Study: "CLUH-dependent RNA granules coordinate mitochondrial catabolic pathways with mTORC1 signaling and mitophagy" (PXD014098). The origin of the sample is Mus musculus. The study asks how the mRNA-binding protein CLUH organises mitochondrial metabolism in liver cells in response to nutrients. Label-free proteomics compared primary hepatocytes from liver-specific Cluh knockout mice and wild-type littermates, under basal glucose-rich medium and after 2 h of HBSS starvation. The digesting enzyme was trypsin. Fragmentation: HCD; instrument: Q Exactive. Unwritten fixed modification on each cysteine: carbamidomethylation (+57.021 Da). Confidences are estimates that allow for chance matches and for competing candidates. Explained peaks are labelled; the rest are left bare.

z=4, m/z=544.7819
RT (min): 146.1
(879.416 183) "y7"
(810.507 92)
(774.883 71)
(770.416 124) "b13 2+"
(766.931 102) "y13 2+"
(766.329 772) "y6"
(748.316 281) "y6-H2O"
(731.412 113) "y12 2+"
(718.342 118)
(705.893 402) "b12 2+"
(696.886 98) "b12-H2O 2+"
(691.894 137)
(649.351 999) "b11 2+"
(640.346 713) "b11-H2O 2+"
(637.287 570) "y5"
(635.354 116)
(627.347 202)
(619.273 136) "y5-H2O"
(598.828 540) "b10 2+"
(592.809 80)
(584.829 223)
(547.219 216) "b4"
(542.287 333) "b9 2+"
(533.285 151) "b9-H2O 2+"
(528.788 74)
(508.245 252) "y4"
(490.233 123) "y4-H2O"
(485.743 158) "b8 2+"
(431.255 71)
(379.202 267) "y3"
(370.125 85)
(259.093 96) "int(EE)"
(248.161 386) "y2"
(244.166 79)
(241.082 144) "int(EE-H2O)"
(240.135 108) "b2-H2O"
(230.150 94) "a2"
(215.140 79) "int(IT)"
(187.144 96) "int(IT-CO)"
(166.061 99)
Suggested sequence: KEECPAVRLITLEEEMTK
Conf.: 0.99
Not ruled out: none found
Modified residues: only the fixed ones
Calculated mass: 2175.0915 Da
Precursor mass error: +3.2 ppm
Backbone bonds with an ion: 12 of 17
From protein: Protein disulfide-isomerase (P4hb, P09103)
Protein positions: 311-328
Organism: Mus musculus
Observed mass: 2175.098 Da